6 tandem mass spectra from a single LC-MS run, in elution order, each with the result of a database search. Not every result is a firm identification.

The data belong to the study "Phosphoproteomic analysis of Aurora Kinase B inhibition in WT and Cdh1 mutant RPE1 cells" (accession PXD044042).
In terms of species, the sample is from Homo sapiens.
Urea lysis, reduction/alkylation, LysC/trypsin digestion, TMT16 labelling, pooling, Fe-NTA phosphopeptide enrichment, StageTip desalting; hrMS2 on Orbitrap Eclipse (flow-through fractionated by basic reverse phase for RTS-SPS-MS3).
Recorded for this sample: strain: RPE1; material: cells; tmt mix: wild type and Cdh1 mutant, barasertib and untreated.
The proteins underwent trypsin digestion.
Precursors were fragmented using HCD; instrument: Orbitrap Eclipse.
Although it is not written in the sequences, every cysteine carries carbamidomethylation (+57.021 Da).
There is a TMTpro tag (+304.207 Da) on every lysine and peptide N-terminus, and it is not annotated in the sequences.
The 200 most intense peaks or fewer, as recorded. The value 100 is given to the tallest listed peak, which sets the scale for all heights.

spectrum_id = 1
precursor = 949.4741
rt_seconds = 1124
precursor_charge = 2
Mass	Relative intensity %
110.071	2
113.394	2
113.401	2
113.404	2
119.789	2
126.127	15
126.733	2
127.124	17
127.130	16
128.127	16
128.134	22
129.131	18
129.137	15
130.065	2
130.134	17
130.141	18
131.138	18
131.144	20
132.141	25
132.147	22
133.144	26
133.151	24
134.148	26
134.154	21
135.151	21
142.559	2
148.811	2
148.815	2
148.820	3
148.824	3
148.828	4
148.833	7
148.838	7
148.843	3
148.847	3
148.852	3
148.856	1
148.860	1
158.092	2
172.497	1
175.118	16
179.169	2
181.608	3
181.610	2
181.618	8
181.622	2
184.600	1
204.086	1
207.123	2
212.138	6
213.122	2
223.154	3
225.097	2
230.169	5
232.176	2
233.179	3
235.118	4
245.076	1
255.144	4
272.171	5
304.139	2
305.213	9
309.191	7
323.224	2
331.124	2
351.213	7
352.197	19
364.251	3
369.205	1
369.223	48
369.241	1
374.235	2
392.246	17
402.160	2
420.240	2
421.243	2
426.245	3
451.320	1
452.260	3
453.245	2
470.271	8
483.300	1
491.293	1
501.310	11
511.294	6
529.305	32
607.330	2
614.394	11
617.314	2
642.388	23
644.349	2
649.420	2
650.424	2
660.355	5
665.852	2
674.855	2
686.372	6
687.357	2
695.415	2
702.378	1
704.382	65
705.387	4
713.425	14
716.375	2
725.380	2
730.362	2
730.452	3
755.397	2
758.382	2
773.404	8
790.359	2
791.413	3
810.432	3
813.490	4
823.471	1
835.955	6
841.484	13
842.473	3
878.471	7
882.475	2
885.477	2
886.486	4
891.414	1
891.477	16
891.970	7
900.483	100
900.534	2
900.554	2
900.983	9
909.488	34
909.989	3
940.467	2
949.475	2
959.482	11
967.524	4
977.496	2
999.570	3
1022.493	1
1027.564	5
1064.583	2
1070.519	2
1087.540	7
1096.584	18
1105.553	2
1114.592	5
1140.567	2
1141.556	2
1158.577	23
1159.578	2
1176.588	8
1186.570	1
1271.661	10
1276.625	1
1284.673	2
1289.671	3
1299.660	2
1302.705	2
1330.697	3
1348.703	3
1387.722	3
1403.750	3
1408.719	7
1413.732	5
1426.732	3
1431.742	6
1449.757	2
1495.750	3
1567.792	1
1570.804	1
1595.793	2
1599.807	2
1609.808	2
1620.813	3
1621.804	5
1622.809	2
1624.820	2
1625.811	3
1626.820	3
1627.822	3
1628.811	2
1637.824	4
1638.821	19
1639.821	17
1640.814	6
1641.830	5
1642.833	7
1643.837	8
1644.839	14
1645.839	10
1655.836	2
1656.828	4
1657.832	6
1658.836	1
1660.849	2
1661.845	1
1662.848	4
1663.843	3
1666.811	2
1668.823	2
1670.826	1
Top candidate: SHIAQWS[Phospho]PHTPPR
Confidence in the match: 0.98
Cleavages seen: 12 of 12 | Source protein: Interleukin-6 receptor subunit beta (IL6ST, P40189) | Organism: Homo sapiens | Measured neutral mass: 1896.934 Da
Peaks accounted for:
900.48,prec-H3PO4++
704.38,y6
369.22,y3
529.31,b2
134.15,reporter ion
133.14,reporter ion
132.14,reporter ion
133.15,reporter ion
1158.58,y10-H3PO4
642.39,b3
132.15,reporter ion
128.13,reporter ion
135.15,reporter ion
134.15,reporter ion
131.14,reporter ion
352.20,y3-NH3
130.14,reporter ion
1096.58,b7-H3PO4
129.13,reporter ion
131.14,reporter ion
127.12,reporter ion
130.13,reporter ion
392.25,b1
127.13,reporter ion
128.13,reporter ion
175.12,y1
126.13,reporter ion
129.14,reporter ion
713.43,b4
841.48,b5
501.31,a2
959.48,y8-H3PO4
614.39,a3
1271.66,y11-H3PO4
900.98,prec-H3PO4++ M+1
305.21,tag ion
773.40,y7-H3PO4
470.27,y4
351.21,y3-H2O
1408.72,y12-H3PO4
1087.54,y9-H3PO4
511.29,b2-H2O
686.37,y6-H2O
1431.74,b10-H3PO4
1027.56,b6
272.17,y2
255.14,y2-NH3
235.12,internal-PH
813.49,a5
705.39,y6 M+1
999.57,a6
452.26,y4-H2O
1330.70,b9-H3PO4
364.25,a1
110.07,immonium H
716.38,b10-H3PO4++
607.33,y5
695.42,b4-H2O
949.48,prec++
1159.58,y10-H3PO4 M+1
158.09,y1-NH3
940.47,prec-H2O++
207.12,internal-PH-CO
665.85,b9-H3PO4++
687.36,y6-NH3
453.25,y4-NH3
823.47,b5-H2O

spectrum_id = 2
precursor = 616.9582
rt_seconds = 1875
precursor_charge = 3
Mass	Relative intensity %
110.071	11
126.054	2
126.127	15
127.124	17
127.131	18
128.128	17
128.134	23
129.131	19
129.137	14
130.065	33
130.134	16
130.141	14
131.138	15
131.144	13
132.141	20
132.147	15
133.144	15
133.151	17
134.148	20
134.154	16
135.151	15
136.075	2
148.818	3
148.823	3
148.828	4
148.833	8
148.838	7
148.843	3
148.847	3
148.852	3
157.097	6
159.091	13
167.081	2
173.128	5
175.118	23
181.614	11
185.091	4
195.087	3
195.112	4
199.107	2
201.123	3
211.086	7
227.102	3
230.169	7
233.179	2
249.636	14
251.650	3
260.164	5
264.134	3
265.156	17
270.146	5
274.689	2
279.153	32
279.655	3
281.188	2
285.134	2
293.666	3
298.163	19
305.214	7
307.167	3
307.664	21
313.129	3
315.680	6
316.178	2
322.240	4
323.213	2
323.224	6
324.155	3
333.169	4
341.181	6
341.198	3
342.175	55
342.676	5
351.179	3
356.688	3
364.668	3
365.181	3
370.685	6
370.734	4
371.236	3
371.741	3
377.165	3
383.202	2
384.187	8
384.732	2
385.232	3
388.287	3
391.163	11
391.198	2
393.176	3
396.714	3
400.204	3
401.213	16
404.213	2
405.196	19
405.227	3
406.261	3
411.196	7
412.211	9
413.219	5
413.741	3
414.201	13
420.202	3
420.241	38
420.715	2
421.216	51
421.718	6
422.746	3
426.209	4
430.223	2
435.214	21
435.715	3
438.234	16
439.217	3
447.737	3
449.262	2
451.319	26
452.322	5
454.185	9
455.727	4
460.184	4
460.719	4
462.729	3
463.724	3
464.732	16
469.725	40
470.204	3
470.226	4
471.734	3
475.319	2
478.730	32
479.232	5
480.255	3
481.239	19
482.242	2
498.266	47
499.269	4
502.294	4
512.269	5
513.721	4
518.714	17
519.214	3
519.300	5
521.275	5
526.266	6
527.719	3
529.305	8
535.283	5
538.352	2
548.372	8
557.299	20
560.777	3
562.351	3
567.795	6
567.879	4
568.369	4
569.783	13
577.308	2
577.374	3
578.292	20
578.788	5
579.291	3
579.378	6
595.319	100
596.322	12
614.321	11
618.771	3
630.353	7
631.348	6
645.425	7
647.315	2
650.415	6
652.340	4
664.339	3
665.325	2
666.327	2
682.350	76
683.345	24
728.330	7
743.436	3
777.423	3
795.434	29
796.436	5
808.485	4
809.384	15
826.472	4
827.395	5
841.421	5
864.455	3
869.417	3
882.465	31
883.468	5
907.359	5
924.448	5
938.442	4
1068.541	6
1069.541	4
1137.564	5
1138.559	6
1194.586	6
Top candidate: DHGS[Phospho]WSLSPPPER
Confidence in the match: 0.99
Cleavages seen: 11 of 12 | Source protein: Serine/threonine-protein kinase 11-interacting protein (STK11IP, Q8N1F8) | Organism: Homo sapiens | Measured neutral mass: 1847.853 Da
Peaks accounted for:
595.32,y5
682.35,y6
342.18,b4-H3PO4++
498.27,y4
420.24,b1
279.15,b2++
478.73,b6-H3PO4++
882.47,y8
795.43,y7
683.35,b4-H3PO4
175.12,y1
128.13,reporter ion
307.66,b3++
435.21,b5-H3PO4++
134.15,reporter ion
578.29,y5-NH3
132.14,reporter ion
557.30,b2
481.24,y4-NH3
129.13,reporter ion
298.16,y5++
127.13,reporter ion
127.12,reporter ion
133.15,reporter ion
128.13,reporter ion
518.71,b6-H2O++
134.15,reporter ion
401.21,y3
130.13,reporter ion
126.13,reporter ion
132.15,reporter ion
133.14,reporter ion
135.15,reporter ion
131.14,reporter ion
129.14,reporter ion
249.64,y4++
130.14,reporter ion
131.14,reporter ion
159.09,immonium W
596.32,y5 M+1
110.07,immonium H
391.16,b4++
614.32,b3
529.31,a2
384.19,y3-NH3
305.21,tag ion
526.27,y9-NH3++
1068.54,y9
1194.59,y11-H3PO4
157.10,internal-SP-CO
1138.56,y10-H3PO4 M+1
883.47,y8 M+1
479.23,b6-H3PO4++ M+1
342.68,b4-H3PO4++ M+1
173.13,internal-SL-CO
270.15,b2-H2O++
1137.56,y10-H3PO4
796.44,y7 M+1
185.09,internal-SP
499.27,y4 M+1
195.11,internal-PP
333.17,y6-NH3++
1069.54,y9 M+1
227.10,internal-PE
869.42,b5-H3PO4
864.46,y8-H2O
201.12,internal-SL
435.72,b5-H3PO4++ M+1
519.21,b6-H2O++ M+1
777.42,y7-H2O
527.72,b6++
618.77,b8-H2O++
664.34,y6-H2O
579.29,y5-NH3 M+1
195.09,internal-HG
324.16,internal-PPE
279.66,b2++ M+1
480.26,y4-H2O
167.08,internal-SP-H2O
666.33,y12-H3PO4++
482.24,y4-NH3 M+1
665.33,y6-NH3
383.20,y3-H2O
199.11,internal-PE-CO
577.31,y5-H2O

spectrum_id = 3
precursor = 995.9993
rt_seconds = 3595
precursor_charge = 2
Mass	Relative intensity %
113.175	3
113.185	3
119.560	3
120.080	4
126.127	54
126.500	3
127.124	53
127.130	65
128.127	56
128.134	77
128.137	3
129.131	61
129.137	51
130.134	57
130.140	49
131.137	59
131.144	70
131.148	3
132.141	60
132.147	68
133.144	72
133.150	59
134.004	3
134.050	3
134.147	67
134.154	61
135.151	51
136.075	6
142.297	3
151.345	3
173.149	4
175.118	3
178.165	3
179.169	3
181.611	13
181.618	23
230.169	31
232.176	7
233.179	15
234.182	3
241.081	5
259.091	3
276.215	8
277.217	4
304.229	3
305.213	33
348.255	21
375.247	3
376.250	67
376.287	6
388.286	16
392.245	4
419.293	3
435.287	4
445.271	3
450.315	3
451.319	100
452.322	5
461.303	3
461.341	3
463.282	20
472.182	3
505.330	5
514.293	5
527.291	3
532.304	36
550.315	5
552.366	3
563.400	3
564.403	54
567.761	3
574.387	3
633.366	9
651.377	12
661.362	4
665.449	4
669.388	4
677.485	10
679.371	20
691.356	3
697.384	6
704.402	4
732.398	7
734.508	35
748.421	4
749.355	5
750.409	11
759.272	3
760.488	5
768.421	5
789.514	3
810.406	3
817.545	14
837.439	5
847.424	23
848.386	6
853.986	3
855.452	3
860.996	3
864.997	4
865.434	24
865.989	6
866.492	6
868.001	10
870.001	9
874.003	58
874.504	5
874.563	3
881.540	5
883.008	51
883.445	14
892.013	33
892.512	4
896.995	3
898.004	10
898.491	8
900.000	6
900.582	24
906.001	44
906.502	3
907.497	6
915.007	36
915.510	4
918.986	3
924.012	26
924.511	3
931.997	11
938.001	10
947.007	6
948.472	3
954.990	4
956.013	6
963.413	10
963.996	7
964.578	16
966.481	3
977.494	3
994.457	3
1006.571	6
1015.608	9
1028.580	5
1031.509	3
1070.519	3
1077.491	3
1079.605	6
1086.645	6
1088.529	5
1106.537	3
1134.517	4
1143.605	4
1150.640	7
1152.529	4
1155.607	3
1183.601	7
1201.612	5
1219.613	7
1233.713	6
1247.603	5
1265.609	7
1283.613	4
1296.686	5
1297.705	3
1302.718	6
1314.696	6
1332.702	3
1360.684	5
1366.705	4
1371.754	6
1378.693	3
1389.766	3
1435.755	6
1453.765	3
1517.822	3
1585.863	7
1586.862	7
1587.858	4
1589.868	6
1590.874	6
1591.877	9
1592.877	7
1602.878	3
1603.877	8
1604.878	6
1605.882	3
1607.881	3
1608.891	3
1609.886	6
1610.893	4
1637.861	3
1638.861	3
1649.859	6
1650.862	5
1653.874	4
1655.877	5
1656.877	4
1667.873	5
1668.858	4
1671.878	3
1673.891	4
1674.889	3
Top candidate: ASS[Phospho]FADM[Oxidation]M[Oxidation]GILK
Confidence in the match: 0.99
Cleavages seen: 9 of 11 | Source protein: Mitochondrial fission regulator 1-like (MTFR1L, Q9H019) | Organism: Homo sapiens | Measured neutral mass: 1989.984 Da
Peaks accounted for:
451.32,y1
128.13,reporter ion
133.14,reporter ion
131.14,reporter ion
132.15,reporter ion
376.25,b1
134.15,reporter ion
127.13,reporter ion
134.15,reporter ion
129.13,reporter ion
132.14,reporter ion
131.14,reporter ion
133.15,reporter ion
130.13,reporter ion
128.13,reporter ion
126.13,reporter ion
564.40,y2
127.12,reporter ion
135.15,reporter ion
129.14,reporter ion
130.14,reporter ion
532.30,b3-H3PO4
734.51,y4
305.21,tag ion
865.43,b6-H3PO4
348.26,a1
463.28,b2
679.37,b4-H3PO4
964.58,y6-CH4SO
817.55,y5-CH4SO
750.41,b5-H3PO4
677.49,y3
963.41,b6
1150.64,y8-CH4SO
964.00,prec-CH4SO++
947.01,prec-H3PO4++
1079.61,y7-CH4SO
848.39,b5
452.32,y1 M+1
881.54,y5
1028.58,y6
120.08,immonium F
1143.61,y7
435.29,a2
128.14,reporter ion
1297.71,y9-CH4SO
445.27,b2-H2O
131.15,reporter ion

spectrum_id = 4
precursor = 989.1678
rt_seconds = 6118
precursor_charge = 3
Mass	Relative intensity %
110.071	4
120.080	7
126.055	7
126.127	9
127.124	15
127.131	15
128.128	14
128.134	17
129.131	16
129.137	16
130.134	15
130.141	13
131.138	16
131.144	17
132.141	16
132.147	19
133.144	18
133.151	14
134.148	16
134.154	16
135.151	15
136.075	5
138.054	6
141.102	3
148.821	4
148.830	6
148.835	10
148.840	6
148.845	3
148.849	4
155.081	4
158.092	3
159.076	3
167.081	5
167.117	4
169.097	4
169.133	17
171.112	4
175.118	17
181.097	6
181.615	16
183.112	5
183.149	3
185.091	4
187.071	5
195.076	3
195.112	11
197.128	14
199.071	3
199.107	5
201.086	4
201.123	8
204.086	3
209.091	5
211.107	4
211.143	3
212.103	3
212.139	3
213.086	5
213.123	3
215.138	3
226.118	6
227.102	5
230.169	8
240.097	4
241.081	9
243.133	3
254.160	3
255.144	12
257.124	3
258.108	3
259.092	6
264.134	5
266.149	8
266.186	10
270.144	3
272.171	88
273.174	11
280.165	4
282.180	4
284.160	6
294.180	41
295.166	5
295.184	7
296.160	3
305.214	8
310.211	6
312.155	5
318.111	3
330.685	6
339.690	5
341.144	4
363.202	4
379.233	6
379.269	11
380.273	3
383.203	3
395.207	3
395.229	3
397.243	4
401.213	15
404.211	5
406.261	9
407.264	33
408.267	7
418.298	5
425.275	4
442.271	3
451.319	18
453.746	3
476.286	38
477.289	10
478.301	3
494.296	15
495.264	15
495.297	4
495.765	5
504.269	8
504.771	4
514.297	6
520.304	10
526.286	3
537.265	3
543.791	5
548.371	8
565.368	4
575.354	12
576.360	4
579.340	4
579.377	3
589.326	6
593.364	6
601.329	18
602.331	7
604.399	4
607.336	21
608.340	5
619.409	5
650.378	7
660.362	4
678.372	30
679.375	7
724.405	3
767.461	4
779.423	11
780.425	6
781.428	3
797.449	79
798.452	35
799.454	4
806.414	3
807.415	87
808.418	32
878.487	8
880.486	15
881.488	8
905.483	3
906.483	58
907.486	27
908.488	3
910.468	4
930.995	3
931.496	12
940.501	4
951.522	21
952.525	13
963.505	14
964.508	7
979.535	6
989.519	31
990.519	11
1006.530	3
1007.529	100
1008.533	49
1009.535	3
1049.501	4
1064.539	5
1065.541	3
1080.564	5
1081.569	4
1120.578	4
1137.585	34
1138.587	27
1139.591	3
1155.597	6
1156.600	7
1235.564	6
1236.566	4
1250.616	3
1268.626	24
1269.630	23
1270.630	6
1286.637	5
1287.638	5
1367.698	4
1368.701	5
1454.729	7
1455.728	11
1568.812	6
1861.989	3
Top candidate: TNSAEVTPPVLSVMGEAT[Phospho]PVSIEPR
Confidence in the match: 0.99
Cleavages seen: 15 of 24 | Source protein: Mitotic deacetylase-associated SANT domain protein (MIDEAS, Q6PJG2) | Organism: Homo sapiens | Measured neutral mass: 2964.482 Da
Peaks accounted for:
1007.53,b7
272.17,y2
807.42,b5
797.45,y7
906.48,b6
1008.53,b7 M+1
294.18,internal-PPV
798.45,y7 M+1
1137.59,y11-H3PO4
407.26,internal-PPVL
808.42,b5 M+1
678.37,b4
907.49,b6 M+1
1138.59,y11-H3PO4 M+1
1268.63,y12-H3PO4
1269.63,y12-H3PO4 M+1
607.34,b3
951.52,y9-H3PO4
132.15,reporter ion
133.14,reporter ion
601.33,y5
169.13,internal-PV-CO
175.12,y1
131.14,reporter ion
128.13,reporter ion
134.15,reporter ion
131.14,reporter ion
134.15,reporter ion
129.13,reporter ion
129.14,reporter ion
132.14,reporter ion
130.13,reporter ion
494.30,internal-PPVLS
401.21,y3
127.12,reporter ion
127.13,reporter ion
135.15,reporter ion
880.49,y8-H3PO4
133.15,reporter ion
197.13,internal-PV
128.13,reporter ion
130.14,reporter ion
952.53,y9-H3PO4 M+1
255.14,y2-NH3
273.17,y2 M+1
195.11,internal-PP
779.42,a5
1455.73,y14-H3PO4 M+1
520.30,b2
126.13,reporter ion
406.26,b1
305.21,tag ion
881.49,y8-H3PO4 M+1
266.15,internal-PVS-H2O
878.49,a6
201.12,internal-VT
679.38,b4 M+1
1454.73,y14-H3PO4
602.33,y5 M+1
408.27,internal-PPVL M+1
650.38,a4
295.18,internal-PPV M+1
1270.63,y12-H3PO4 M+2
979.54,a7
514.30,y4
589.33,b3-H2O
310.21,internal-PVL
780.43,a5 M+1
593.36,internal-PPVLSV
284.16,internal-PVS
1235.56,y11
181.10,internal-TP-H2O
1368.70,y13-H3PO4 M+1
227.10,internal-EP
209.09,internal-EP-H2O
199.11,internal-TP
183.11,internal-VT-H2O
608.34,b3 M+1
187.07,internal-GE
1080.56,y10-H3PO4
167.12,internal-PP-CO
201.09,internal-AE
1081.57,y10-H3PO4 M+1
240.10,internal-GEA-H2O
660.36,b4-H2O
579.34,a3
495.30,internal-PPVLS M+1
397.24,internal-PVLS
799.45,y7 M+2
1367.70,y13-H3PO4
1236.57,y11 M+1
171.11,internal-TP-CO
1049.50,y9
243.13,internal-IE
258.11,internal-GEA
383.20,y3-H2O
931.00,y18-H3PO4++
1139.59,y11-H3PO4 M+2
318.11,internal-MGE
526.29,internal-PVSIE
296.16,internal-TPP
395.23,internal-VTPP
159.08,internal-SA
908.49,b6 M+2
158.09,y1-NH3
1009.54,b7 M+2
781.43,a5 M+2
215.14,internal-IE-CO
254.16,y2-H2O

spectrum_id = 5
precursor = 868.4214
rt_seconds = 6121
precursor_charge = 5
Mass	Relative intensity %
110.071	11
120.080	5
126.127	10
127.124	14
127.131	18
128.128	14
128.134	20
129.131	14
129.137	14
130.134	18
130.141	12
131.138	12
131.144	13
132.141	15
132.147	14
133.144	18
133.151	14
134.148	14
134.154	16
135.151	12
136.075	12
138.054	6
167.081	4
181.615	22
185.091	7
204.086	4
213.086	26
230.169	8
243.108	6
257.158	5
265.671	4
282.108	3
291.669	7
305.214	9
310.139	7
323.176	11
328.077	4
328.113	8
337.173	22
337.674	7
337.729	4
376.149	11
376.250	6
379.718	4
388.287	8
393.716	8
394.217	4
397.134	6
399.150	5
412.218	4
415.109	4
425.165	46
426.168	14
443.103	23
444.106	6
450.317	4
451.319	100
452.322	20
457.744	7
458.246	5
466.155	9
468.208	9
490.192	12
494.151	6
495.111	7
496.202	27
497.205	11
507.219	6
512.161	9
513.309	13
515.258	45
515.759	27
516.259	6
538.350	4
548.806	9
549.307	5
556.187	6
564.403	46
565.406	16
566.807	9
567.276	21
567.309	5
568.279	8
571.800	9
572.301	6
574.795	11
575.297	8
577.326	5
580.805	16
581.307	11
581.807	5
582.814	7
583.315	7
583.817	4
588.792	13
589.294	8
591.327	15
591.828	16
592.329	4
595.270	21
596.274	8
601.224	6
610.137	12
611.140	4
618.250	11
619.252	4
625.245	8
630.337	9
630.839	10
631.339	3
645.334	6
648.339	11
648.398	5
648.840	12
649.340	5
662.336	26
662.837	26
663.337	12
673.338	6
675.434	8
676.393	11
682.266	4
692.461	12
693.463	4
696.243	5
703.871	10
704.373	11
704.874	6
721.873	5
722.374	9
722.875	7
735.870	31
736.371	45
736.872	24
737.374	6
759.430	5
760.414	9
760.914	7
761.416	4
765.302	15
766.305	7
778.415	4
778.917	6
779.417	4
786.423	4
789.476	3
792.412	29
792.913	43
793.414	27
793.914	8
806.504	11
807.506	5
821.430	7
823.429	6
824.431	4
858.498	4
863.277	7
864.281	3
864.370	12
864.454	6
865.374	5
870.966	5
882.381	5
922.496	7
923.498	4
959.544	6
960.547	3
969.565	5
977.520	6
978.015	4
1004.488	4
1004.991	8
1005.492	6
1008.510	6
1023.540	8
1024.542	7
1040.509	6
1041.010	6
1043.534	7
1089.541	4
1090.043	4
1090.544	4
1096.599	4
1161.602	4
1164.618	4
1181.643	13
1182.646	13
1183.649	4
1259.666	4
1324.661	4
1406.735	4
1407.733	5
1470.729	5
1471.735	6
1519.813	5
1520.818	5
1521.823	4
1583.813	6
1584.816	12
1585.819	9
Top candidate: GTNVM[Oxidation]VTHYFLPPDDAVPS[Phospho]DDDLGTVPDYNQLK
Confidence in the match: 0.65
Next best: GTNVM[Oxidation]VTHYFLPPDDAVPSDDDLGT[Phospho]VPDYNQLK (prob. 0.25)
Source protein: Host cell factor 1 (HCFC1, P51610) | Organism: Homo sapiens | Measured neutral mass: 4337.071 Da
Peaks accounted for (first sequence):
451.32,y1
425.17,internal-PPDD
564.40,y2
736.37,b10++ M+1
792.91,b11++ M+1
735.87,b10++
792.41,b11++
793.41,b11++ M+2
496.20,internal-PPDDA
662.84,b9++ M+1
662.34,b9++
736.87,b10++ M+2
595.27,internal-PPDDAV
452.32,y1 M+1
128.13,reporter ion
127.13,reporter ion
130.13,reporter ion
133.14,reporter ion
134.15,reporter ion
580.81,b8++
591.83,y7++ M+1
565.41,y2 M+1
132.14,reporter ion
591.33,y7++
129.13,reporter ion
132.15,reporter ion
128.13,reporter ion
134.15,reporter ion
426.17,internal-PPDD M+1
129.14,reporter ion
127.12,reporter ion
133.15,reporter ion
1181.64,y7
1182.65,y7 M+1
131.14,reporter ion
136.08,immonium Y
663.34,b9++ M+2
135.15,reporter ion
610.14,internal-PS[Phospho]DDD
130.14,reporter ion
131.14,reporter ion
490.19,internal-PDYN
692.46,y3
618.25,internal-PDYNQ
376.15,internal-PDY
581.31,b8++ M+1
806.50,y4
110.07,immonium H
676.39,b4
497.21,internal-PPDDA M+1
126.13,reporter ion
571.80,b8-H2O++
305.21,tag ion
1004.99,b15++ M+1
328.11,internal-PDD
675.43,y3-NH3
596.27,internal-PPDDAV M+1
793.91,b11++ M+3
1023.54,b7
310.14,internal-PPD
495.11,internal-PS[Phospho]DD
583.32,y7-NH3++ M+1
582.81,y7-NH3++
1024.54,b7 M+1
922.50,b6
737.37,b10++ M+3
1005.49,b15++ M+2
1583.81,b11
1471.74,b10 M+1
823.43,b5
959.54,b7-CH4SO
572.30,b8-H2O++ M+1
1520.82,b11-CH4SO M+1
399.15,internal-PDDA
1407.73,b10-CH4SO M+1
648.40,a4
1470.73,b10
581.81,b8++ M+2
1519.81,b11-CH4SO
807.51,y4 M+1
577.33,b3
120.08,immonium F
759.43,b5-CH4SO
969.57,y5
1090.54,b17++ M+2
619.25,internal-PDYNQ M+1
1164.62,y7-NH3
923.50,b6 M+1
1183.65,y7 M+2
1521.82,b11-CH4SO M+2
858.50,b6-CH4SO
1090.04,b17++ M+1
592.33,y7++ M+2
1096.60,b8-CH4SO
1089.54,b17++
583.82,y7-NH3++ M+2
1004.49,b15++
1259.67,b9-CH4SO
611.14,internal-PS[Phospho]DDD M+1
693.46,y3 M+1
824.43,b5 M+1
1406.74,b10-CH4SO
789.48,y4-NH3
960.55,b7-CH4SO M+1

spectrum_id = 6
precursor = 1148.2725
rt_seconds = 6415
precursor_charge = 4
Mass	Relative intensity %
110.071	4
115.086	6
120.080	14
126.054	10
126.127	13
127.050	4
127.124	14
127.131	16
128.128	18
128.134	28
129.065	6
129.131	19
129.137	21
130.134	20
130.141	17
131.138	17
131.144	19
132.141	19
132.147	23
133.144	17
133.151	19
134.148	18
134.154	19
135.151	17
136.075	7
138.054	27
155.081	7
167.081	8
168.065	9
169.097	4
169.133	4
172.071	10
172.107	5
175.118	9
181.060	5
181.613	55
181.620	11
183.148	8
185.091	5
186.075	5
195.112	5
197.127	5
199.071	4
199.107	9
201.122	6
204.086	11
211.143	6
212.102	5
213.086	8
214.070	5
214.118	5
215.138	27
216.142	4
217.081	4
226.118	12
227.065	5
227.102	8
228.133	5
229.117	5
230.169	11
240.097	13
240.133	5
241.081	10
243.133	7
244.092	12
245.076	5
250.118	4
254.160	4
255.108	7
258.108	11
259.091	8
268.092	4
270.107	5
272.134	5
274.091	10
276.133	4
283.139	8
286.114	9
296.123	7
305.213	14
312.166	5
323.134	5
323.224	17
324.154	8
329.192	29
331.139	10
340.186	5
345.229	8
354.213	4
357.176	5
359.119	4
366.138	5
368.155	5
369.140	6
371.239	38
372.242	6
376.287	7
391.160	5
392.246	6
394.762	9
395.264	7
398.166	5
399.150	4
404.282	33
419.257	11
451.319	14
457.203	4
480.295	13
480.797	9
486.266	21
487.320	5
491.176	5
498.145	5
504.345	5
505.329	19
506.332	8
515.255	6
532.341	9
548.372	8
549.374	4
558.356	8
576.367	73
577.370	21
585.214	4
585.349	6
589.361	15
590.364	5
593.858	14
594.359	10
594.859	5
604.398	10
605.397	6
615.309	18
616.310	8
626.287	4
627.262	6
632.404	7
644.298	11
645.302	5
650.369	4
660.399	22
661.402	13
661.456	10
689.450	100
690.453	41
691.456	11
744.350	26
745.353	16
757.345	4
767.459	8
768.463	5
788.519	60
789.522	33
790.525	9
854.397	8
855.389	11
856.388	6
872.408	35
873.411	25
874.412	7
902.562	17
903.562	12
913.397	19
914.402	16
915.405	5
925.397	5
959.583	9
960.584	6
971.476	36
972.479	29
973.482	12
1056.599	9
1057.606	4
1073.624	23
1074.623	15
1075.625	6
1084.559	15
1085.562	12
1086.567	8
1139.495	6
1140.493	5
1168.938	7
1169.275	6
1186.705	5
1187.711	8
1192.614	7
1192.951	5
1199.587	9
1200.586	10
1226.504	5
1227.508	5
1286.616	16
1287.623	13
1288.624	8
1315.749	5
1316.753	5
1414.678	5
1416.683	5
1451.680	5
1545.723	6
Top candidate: VTALVNGNIEQMGNGFQDLQDDS[Phospho]SEEQSDIVQEEDRPV
Confidence in the match: 0.45
Next best: VTALVNGNIEQMGNGFQDLQDDSS[Phospho]EEQSDIVQEEDRPV (prob. 0.45)
Source protein: V-set and immunoglobulin domain-containing protein 10 (VSIG10, Q8N0Z9) | Organism: Homo sapiens | Measured neutral mass: 4589.061 Da
Peaks accounted for (first sequence):
689.45,b4
576.37,b3
788.52,b5
690.45,b4 M+1
371.24,y3
971.48,y8
872.41,y7
404.28,b1
789.52,b5 M+1
972.48,y8 M+1
128.13,reporter ion
215.14,y2
744.35,y6
873.41,y7 M+1
1073.62,b8
132.15,reporter ion
486.27,y4
129.14,reporter ion
577.37,b3 M+1
130.13,reporter ion
505.33,b2
132.14,reporter ion
129.13,reporter ion
131.14,reporter ion
134.15,reporter ion
133.15,reporter ion
615.31,y5
128.13,reporter ion
134.15,reporter ion
131.14,reporter ion
135.15,reporter ion
133.14,reporter ion
130.14,reporter ion
902.56,b6
1286.62,y11
745.35,y6 M+1
127.13,reporter ion
1074.62,b8 M+1
1084.56,y9
120.08,immonium F
305.21,tag ion
127.12,reporter ion
1287.62,y11 M+1
240.10,internal-EQ-H2O
126.13,reporter ion
244.09,internal-QD
903.56,b6 M+1
973.48,y8 M+2
1085.56,y9 M+1
855.39,y7-NH3
691.46,b4 M+2
258.11,internal-EQ
661.46,a4
1200.59,y10 M+1
172.07,internal-NG
241.08,internal-EE-H2O
959.58,b7
790.53,b5 M+2
1199.59,y10
1056.60,b8-NH3
286.11,internal-NGN
854.40,y7-H2O
558.36,b3-H2O
1086.57,y9 M+2
259.09,internal-EE
548.37,a3
616.31,y5 M+1
506.33,b2 M+1
1288.62,y11 M+2
243.13,internal-IE
874.41,y7 M+2
376.29,a1
372.24,y3 M+1
856.39,y7-NH3 M+1
1075.63,b8 M+2
960.58,b7 M+1
201.12,internal-DL-CO
214.12,internal-VN
1315.75,b10
228.13,internal-NI
357.18,internal-NIE
1316.75,b10 M+1
229.12,internal-DL
197.13,y2-H2O
1186.71,b9
272.13,internal-DR
487.32,b2-H2O
391.16,internal-FQD
245.08,internal-ED
227.07,internal-ED-H2O
1414.68,y12
216.14,y2 M+1
199.07,internal-SE-H2O
276.13,internal-FQ
217.08,internal-SE
549.37,a3 M+1
254.16,internal-RP
1057.61,b8-NH3 M+1
359.12,internal-QDD
354.21,y3-NH3